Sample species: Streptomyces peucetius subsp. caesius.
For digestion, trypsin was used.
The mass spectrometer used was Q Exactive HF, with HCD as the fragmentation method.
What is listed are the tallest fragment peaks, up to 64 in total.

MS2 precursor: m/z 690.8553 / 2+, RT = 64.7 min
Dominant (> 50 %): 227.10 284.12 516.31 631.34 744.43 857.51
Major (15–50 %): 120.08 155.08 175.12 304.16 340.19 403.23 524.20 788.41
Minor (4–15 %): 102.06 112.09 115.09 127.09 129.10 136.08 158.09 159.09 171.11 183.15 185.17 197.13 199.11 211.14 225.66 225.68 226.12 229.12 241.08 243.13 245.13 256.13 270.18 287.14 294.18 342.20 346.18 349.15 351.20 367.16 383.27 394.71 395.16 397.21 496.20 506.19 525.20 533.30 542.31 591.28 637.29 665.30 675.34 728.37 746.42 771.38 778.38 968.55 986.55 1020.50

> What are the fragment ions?
102.06 imm E, 112.09 imm R-NH3, 127.09 int GP-CO, 155.08 int GP, 158.09 y1-NH3, 175.12 y1, 199.11 int PE-CO, 227.10 int PE, 229.12 int LD, 241.08 b2, 243.13 int EL, 284.12 int EGP, 287.14 y2-NH3, 304.16 y2, 340.19 int PEL, 342.20 int LLD, 367.16 a4, 395.16 b4, 397.21 int GPEL, 403.23 y3, 496.20 a5, 506.19 b5-H2O, 516.31 y4, 524.20 b5, 533.30 y9-H2O²⁺, 542.31 y9²⁺, 631.34 y5, 637.29 b6, 744.43 y6, 857.51 y7, 968.55 y8-H2O, 986.55 y8

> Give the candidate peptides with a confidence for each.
{"[-17.0265]-QEGPELLDLVER": "very strong, 99%"}

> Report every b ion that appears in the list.
b2, b4, b5 and b6.

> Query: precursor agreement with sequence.
The mass error is +2.0 ppm, as the calculated m/z is 690.8539.

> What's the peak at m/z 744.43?
Identity of m/z 744.43: y6 - the last 6 residues (LDLVER), charge 1+.